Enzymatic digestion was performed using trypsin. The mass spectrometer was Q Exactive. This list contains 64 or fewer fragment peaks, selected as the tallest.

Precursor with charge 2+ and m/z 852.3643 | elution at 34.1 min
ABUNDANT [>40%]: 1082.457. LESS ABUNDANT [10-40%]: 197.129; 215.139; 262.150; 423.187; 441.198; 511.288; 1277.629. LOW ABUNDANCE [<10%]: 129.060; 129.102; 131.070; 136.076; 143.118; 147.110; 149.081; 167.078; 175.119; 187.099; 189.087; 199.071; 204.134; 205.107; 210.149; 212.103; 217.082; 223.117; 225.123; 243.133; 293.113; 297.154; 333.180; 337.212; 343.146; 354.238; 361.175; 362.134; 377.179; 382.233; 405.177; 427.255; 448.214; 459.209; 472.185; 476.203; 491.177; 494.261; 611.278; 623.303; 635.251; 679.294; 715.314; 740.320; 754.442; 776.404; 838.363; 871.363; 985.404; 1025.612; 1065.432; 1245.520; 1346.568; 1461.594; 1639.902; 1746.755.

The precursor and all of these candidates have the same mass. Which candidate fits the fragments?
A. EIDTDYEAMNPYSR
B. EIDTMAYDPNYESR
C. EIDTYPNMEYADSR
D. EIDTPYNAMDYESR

Option: C; peptide: EIDTYPNMEYADSR. Matching the b and y ions to the spectrum gives 7 for A, 7 for B, 14 for C and 9 for D.

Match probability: 99%
Fragment assignments: {"y1": 175.119, "y2": 262.150, "y3": 377.179, "y4": 448.214, "y5": 611.278, "y6": 740.320, "y7": 871.363, "y8": 985.404, "y9": 1082.457, "y10": 1245.520, "y11": 1346.568, "y12": 1461.594, "b2": 243.133, "b4": 459.209, "y9-NH3": 1065.432, "b2-H2O": 225.123, "b4-H2O": 441.198, "a2": 215.139, "internal DT-CO": 189.087, "internal DT-H2O": 199.071, "internal PN": 212.103, "internal DT": 217.082, "internal EY": 293.113, "internal PNM": 343.146, "internal PNME": 472.185, "internal PNMEY": 635.251, "imm Y": 136.076}